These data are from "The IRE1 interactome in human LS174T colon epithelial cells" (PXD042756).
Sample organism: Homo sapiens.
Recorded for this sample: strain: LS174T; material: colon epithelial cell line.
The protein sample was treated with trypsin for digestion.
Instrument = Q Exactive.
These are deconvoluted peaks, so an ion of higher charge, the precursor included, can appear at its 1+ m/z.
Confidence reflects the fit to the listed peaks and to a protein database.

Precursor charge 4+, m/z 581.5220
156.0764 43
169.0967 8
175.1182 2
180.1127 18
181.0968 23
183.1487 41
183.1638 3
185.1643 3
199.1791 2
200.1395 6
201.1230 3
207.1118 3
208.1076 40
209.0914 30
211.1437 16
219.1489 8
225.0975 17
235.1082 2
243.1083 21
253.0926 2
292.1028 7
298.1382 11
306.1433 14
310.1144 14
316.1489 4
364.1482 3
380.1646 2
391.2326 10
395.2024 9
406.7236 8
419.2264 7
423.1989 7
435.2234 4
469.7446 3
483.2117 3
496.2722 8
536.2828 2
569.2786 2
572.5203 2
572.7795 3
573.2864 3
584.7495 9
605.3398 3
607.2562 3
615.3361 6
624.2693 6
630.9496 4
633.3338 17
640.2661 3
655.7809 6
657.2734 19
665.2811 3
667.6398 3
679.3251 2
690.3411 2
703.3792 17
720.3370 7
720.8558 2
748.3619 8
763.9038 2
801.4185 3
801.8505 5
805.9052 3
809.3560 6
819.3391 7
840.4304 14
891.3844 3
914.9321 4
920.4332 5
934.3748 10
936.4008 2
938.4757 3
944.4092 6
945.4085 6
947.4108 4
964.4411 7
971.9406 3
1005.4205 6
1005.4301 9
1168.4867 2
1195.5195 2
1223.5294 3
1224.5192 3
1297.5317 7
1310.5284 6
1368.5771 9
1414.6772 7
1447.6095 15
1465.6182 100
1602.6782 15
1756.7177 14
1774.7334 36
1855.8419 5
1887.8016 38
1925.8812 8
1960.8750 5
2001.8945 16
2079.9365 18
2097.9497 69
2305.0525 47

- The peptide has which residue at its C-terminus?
  Histidine, symbol H.

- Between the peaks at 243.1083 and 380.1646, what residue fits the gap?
  With a residue mass of 137.0589, histidine (H) matches the gap of 137.0563.

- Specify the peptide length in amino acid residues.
  22 amino acid residues.

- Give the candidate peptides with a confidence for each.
  QPPLLGDHPAEYGGPHGGYHSH, probability 99%

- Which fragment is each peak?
  156.0764 y1 | 169.0967 internal PA | 183.1487 internal PL-28 | 208.1076 b2-18 | 209.0914 b2-17 | 211.1437 internal PL | 225.0975 y2-18 | 243.1083 y2 | 253.0926 internal DH | 298.1382 internal PAE | 306.1433 b3-17 | 310.1144 internal GDH | 364.1482 internal AEY | 380.1646 y3 | 419.2264 b4-17 | 423.1989 internal LGDH | 469.7446 b9-17^2+ | 496.2722 internal PLLGD | 569.2786 b11-18^2+ | 584.7495 y11^2+ | 633.3338 internal PLLGDH | 640.2661 y12-18^2+ | 657.2734 y6 | 667.6398 y19^3+ | 679.3251 b13-18^2+ | 703.3792 b7-18 | 801.8505 y15^2+ | 840.4304 b8-18 | 891.3844 y8 | 938.4757 b9-17 | 944.4092 y18^2+ | 1005.4301 y10 | 1168.4867 y11 | 1297.5317 y12 | 1368.5771 y13 | 1414.6772 b14-18 | 1447.6095 y14-18 | 1465.6182 y14 | 1602.6782 y15 | 1756.7177 y17-18 | 1774.7334 y17 | 1887.8016 y18 | 1925.8812 b19-18 | 2079.9365 y20-18 | 2097.9497 y20